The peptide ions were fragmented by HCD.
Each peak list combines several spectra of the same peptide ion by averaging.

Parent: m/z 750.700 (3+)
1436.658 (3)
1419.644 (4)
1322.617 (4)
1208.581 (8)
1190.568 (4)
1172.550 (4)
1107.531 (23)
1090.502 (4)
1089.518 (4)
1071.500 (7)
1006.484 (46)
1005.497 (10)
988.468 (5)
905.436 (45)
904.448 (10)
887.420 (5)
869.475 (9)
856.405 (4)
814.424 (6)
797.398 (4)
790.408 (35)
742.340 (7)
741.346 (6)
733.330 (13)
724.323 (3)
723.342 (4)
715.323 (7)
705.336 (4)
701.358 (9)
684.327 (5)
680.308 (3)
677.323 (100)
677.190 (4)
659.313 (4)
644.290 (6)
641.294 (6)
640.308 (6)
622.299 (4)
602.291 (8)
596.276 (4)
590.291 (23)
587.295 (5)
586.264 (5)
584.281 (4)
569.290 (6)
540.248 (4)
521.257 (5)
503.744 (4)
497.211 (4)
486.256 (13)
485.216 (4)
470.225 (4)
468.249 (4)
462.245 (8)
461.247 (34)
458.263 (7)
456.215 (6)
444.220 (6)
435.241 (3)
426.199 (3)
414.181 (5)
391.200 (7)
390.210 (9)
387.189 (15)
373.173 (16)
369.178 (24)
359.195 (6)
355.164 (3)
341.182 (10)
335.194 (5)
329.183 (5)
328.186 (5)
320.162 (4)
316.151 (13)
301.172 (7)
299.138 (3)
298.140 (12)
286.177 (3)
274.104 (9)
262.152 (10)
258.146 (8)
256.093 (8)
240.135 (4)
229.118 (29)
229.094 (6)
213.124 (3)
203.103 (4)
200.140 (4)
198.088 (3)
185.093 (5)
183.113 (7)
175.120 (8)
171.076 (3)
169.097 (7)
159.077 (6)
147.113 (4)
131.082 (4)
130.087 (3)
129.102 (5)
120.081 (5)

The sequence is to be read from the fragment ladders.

From precursor m/z 750.700 and charge 3+, the neutral mass comes to 2249.078 Da.

With water plus a proton (19.018) as the starting point, the y ladder from the C-terminus reads:
y1 175.120: +156.102 = R
y2 262.152: +87.032 = S
y3 390.210: +128.058 = Q
y4 461.247: +71.037 = A
y5 590.291: +129.044 = E
y6 677.323: +87.032 = S
y7 790.408: +113.085 = L/I
y8 905.436: +115.028 = a mass that would fit D
y9 1006.484: +101.048 = T
y10 1107.531: +101.047 = T
y11 1208.581: +101.050 = T
y12 1322.617: +114.036 = N
y13 1436.658: +114.041 = N
Mass difference, last y ion to MH+: 813.43 = a gap, not read here

The b series goes from the N-terminus, and its starting value is a proton (1.007):
b2 229.118: +228.111 = maybe D + L/I, or E + V, or M + P; order not shown
b3 316.151: +87.033 = S
b4 387.189: +71.038 = A
b5 486.256: +99.067 = V
b(n) 814.424: +328.168 = a gap, not read here

Partial sequence: [gap 228.111]SAV[gap 328.168]NNTTT[gap 115.028]LSEAQSR. L = Leu or Ile.

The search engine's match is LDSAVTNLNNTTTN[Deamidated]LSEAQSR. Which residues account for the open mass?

LD accounts for the 228.111 gap (calc. 228.111).
TNL accounts for the 328.168 gap (calc. 328.175).
N[Deamidated] accounts for the 115.028 gap (calc. 115.027).
Total: 2249.077 Da calculated, 2249.078 Da from the precursor.

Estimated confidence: firm, 99%
Explained peaks: 131.082 [int(SA-CO)]; 159.077 [int(SA)]; 175.120 [y1]; 185.093 [int(TT-H2O)]; 203.103 [int(TT)]; 229.094 [int(NN)]; 229.118 [b2]; 240.135 [int(SAV-H2O)]; 256.093 [int(DSA-H2O)]; 258.146 [int(SAV)]; 262.152 [y2]; 274.104 [int(DSA)]; 298.140 [b3-H2O]; 299.138 [b3-H2O 13C]; 316.151 [b3]; 329.183 [int(TNL)]; 359.195 [a4]; 369.178 [b4-H2O]; 373.173 [int(DSAV)]; 387.189 [b4]; 390.210 [y3]; 444.220 [y4-NH3]; 456.215 [int(NLNN)]; 458.263 [a5]; 461.247 [y4]; 462.245 [y4 13C]; 468.249 [b5-H2O]; 486.256 [b5]; 503.744 [y9++]; 569.290 [b6-H2O]; 590.291 [y5]; 596.276 [y11-NH3++]; 659.313 [y6-H2O]; 677.323 [y6]; 684.327 [b7-NH3]; 790.408 [y7]; 797.398 [b8-NH3]; 814.424 [b8]; 887.420 [y8-H2O]; 905.436 [y8]; 988.468 [y9-H2O]; 1006.484 [y9]; 1089.518 [y10-H2O]; 1090.502 [y10-NH3]; 1107.531 [y10]; 1190.568 [y11-H2O]; 1208.581 [y11]; 1322.617 [y12]; 1419.644 [y13-NH3]; 1436.658 [y13]